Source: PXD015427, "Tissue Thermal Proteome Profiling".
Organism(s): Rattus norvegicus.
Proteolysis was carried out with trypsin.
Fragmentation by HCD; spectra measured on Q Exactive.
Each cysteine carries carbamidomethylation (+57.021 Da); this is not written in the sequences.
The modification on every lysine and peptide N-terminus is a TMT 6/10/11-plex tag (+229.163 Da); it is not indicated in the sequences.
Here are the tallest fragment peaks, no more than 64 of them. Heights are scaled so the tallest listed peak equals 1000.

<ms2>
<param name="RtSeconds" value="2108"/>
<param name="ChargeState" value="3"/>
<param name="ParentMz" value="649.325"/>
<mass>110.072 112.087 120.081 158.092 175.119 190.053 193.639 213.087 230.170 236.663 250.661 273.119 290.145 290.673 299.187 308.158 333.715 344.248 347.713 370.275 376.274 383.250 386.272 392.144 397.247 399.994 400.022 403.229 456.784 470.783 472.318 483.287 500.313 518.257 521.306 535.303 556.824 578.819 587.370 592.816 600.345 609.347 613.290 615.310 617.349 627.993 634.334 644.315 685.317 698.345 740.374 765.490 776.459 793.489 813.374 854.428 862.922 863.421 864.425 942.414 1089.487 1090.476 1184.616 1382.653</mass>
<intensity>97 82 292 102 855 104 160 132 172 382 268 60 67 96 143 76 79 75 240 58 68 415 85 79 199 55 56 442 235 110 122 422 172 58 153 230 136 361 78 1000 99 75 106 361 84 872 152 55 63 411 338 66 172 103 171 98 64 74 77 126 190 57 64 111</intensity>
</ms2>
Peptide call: RNPPVFEDM[Oxidation]PDIDR
Match probability: 0.99
Explained intensity: 70%
Backbone bonds with an ion: 13 of 13
Taxon: Rattus norvegicus
Ions assigned: imm R-NH3 112.087 | imm F 120.081 | y1-NH3 158.092 | y1 175.119 | b1++ 193.639 | int PD 213.087 | intact tag 230.170 | b2++ 250.661 | y2-NH3 273.119 | y2 290.145 | b3-NH3++ 290.673 | b3++ 299.187 | y5++ 308.158 | b4++ 347.713 | b1 386.272 | int FED 392.144 | b5++ 397.247 | y3 403.229 | b6++ 470.783 | a2 472.318 | b2-NH3 483.287 | b2 500.313 | y4 518.257 | b7++ 535.303 | b8++ 592.816 | y5 615.310 | p-CH4SO+++ 627.993 | int PPVFED 685.317 | y6-CH4SO 698.345 | a5 765.490 | b5-NH3 776.459 | b5 793.489 | y7-CH4SO 813.374 | y8-CH4SO 942.414 | y9-CH4SO 1089.487 | b8 1184.616 | y12-CH4SO 1382.653